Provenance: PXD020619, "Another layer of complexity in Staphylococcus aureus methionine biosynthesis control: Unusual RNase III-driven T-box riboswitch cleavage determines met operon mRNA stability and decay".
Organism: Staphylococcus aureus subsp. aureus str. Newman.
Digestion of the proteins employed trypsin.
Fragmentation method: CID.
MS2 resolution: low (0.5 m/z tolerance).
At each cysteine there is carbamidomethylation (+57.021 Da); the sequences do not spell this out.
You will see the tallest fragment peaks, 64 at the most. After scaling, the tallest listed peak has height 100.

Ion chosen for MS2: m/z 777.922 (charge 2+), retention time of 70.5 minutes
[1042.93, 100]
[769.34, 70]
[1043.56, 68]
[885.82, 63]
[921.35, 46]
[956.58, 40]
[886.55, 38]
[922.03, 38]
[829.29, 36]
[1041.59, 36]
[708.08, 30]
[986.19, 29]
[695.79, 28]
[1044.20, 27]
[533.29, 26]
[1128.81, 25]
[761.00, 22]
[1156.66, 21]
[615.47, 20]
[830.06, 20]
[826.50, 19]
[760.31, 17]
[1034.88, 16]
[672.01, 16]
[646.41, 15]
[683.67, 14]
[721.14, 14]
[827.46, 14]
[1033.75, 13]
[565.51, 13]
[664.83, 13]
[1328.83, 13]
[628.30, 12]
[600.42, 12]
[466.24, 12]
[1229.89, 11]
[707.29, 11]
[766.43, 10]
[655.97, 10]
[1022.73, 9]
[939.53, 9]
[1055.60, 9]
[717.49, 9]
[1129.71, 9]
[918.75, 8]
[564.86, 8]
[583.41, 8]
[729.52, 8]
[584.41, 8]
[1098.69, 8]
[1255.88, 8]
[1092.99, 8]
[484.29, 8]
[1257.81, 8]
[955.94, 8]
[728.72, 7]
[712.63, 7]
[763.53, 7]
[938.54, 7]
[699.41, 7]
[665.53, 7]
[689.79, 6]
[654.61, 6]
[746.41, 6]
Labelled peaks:
ion	m/z
y(5)	533.29
y(6) +I	646.41
y(7) +A	717.49
y(10) +PNL	1041.59
y(11)²⁺ +S	564.86
y(12) +E	1257.81
y(13) +A	1328.83
y(13)²⁺	664.83
b(10)	1022.73
y(7)-H2O	699.41
a(6)	583.41
p-H2O²⁺	769.34
Interpretation: ILAESPNLAISSSSR[Label:13C(6)15N(4)]
Est. probability: 99%
Elemental formula: C59[13C]6H113N15[15N]4O24
Matched intensity: 18%
Cleavages seen: 7 of 14
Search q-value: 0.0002
Protein: Hydrolase, haloacid dehalogenase-like protein (NWMN_0521, A0A0H3KEM4)
Protein positions: 187-201
Protein's organism: Staphylococcus aureus
Observed mass: 1553.829 Da
Residues whose order the peaks leave open: P6-L8, S11-R15